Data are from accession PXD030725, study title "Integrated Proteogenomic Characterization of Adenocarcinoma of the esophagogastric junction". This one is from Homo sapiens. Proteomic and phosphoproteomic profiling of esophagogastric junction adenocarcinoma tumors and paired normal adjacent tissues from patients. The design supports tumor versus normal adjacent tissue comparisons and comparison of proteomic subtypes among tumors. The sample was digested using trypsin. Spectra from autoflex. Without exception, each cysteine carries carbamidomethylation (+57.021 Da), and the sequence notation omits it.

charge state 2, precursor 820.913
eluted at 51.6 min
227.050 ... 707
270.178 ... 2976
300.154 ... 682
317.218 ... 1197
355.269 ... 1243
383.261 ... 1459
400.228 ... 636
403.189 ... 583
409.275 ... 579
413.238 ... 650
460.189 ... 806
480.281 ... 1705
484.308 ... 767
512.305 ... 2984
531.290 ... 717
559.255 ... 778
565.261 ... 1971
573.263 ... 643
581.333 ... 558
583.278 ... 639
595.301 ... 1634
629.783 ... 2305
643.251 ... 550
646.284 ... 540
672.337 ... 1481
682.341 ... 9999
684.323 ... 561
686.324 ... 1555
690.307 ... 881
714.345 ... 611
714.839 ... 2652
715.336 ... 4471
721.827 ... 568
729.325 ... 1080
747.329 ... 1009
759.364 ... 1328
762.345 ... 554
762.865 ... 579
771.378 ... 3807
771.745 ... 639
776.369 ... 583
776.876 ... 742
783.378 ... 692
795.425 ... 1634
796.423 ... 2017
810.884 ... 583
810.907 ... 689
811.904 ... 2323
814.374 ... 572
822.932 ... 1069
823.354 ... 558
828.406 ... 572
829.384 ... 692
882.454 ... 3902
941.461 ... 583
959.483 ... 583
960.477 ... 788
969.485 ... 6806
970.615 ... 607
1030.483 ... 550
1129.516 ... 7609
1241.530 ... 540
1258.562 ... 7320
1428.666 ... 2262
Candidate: VIGIECSSISDYAVK, probability 0.99
Chemical formula: C71H117N17O25S; Calculated mass: 1639.8127 Da; Intensity explained: 76%; Bond coverage: 12 of 14; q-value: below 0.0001; Precursor neutral mass: 1639.811 Da; Order not fixed by the main ion series: A13-K15
Peak annotations:
mz,ion
682.341,y6+
1129.516,y10+
1258.562,y11+
969.485,y9+
715.336,y13++ M+1
882.454,y8+
771.378,y14++
512.305,b5+
270.178,b3+
714.839,y13++
811.904,prec-H2O++
629.783,y11++
1428.666,y13+
565.261,y10++
480.281,y4+
595.301,y5+
795.425,y7+
686.324,y12++
672.337,b6+
383.261,b4+
759.364,b7+
355.269,a4+
317.218,y3+
484.308,a5+
300.154,internal GIE
413.238,internal IGIE
959.483,b9+
762.865,y14-NH3++
1241.530,y11-NH3+